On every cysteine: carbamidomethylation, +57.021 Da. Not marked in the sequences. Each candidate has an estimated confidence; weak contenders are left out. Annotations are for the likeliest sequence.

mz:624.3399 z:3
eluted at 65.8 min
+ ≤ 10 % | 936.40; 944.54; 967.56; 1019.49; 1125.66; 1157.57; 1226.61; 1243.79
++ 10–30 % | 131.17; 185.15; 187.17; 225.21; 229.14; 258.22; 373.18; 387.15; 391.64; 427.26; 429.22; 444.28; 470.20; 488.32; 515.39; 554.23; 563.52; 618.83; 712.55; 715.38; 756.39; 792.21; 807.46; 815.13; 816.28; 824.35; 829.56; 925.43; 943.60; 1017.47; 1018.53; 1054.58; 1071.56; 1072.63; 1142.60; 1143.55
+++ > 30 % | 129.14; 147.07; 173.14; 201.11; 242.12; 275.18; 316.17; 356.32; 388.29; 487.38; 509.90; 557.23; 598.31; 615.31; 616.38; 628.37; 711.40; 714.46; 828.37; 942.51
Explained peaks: y1 +K at 147.07 | y2 +Q at 275.18 | y3 +L at 388.29 | y4 +V at 487.38 | y5 +Q at 615.31 | y6 +V at 714.46 | y7 +N at 828.37 | y8 +N at 942.51 | y9 +E at 1071.56 | y10 +A at 1142.60 | y11 +T at 1243.79 | b2 +LQ at 242.12 | b3 +M at 373.18 | b4 +A at 444.28 | b5 +L at 557.23 | b6 +A at 628.37 | b11 at 1157.57 | y1-H2O at 129.14 | y5-NH3 at 598.31 | y9-NH3 at 1054.58 | y11-NH3 at 1226.61 | b2-NH3 at 225.21 | b4-NH3 at 427.26 | b7-H2O at 711.40 | y5 13C at 616.38 | y6 13C at 715.38 | y7 13C at 829.56 | y8 13C at 943.60 | y9 13C at 1072.63 | y10 13C at 1143.55
Candidate: LQMALATAENNVQVLQK - very high
Monoisotopic mass: 1869.9982 Da | Precursor error: -0.2 ppm | Share of listed intensity explained: 59% | Backbone bonds with an ion: 15 of 16 | Source protein: Family with sequence similarity 184, member A (Fam184a, E9PW83) | Residues: 329-345 | Species: Mus musculus | Precursor neutral mass: 1869.998 Da

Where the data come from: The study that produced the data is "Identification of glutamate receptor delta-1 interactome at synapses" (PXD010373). Organism of origin: Mus musculus. Sample details: strain: Swiss; material: brain synaptic membrane fraction; time: postnatal day 15; extract: immunoprecipitation, on-bead tryptic digest. The proteins underwent trypsin digestion. Data were collected with HCD fragmentation on Orbitrap Fusion Lumos. Fragment tolerance: 0.5 m/z.